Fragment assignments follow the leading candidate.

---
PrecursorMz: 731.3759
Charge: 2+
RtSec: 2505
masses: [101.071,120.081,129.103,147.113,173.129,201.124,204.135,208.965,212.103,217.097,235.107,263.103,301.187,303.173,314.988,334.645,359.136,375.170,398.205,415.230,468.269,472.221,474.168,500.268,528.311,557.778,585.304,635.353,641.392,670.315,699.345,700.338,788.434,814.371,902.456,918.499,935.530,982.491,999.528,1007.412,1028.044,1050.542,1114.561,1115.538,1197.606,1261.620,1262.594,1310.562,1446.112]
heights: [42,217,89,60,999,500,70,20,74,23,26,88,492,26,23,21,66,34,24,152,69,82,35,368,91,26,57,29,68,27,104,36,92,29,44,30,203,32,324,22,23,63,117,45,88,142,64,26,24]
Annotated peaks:
y1	147.113
y2	204.135
y3	301.187
y4	415.230
y5	528.311
y6	641.392
y7	788.434
y9	999.528
y9++	500.268
y10	1114.561
y10++	557.778
y11	1261.620
b2	201.124
y1-H2O	129.103
y4-NH3	398.205
y9-CH4SO	935.530
y9-NH3	982.491
y9-CH4SO++	468.269
a2	173.129
int. PN	212.103
int. FD-CO	235.107
int. FD	263.103
int. PNM[Oxidation]	359.136
int. NM[Oxidation]I	375.170
int. PNM[Oxidation]I	472.221
int. DPNM[Oxidation]	474.168
int. PNM[Oxidation]IL	585.304
int. PNM[Oxidation]ILN	699.345
imm. F	120.081
Proposed peptide: TVFDPNM[Oxidation]ILNPGK
Assignment confidence: confident, 99%
Close rivals: none close
PTMs: oxidation on M7
Formula: C65H104N16O20S
Calculated mass: 1460.7334 Da
Mass error: +2.7 ppm
Share of listed intensity explained: 87%
Bond coverage: 10 of 12

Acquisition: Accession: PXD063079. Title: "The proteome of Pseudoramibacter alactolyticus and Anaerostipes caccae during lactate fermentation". Species listed for the study: Anaerostipes caccae and Pseudoramibacter alactolyticus. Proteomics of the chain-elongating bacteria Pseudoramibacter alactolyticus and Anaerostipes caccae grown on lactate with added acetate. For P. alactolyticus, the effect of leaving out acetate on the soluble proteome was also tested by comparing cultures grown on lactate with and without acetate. Mid-exponential cell pellets lysed by bead beating in deoxycholate/B-PER, TCA precipitation, reduction/alkylation, trypsin digestion, C18 tip cleanup; label-free nanoLC-MS/MS on Q Exactive, C18, positive mode, Top10 DDA. Conditions of this sample: material: cells; time: mid-exponential phase. Enzyme used for proteolysis: trypsin. Precursors were fragmented using HCD; instrument: Q Exactive.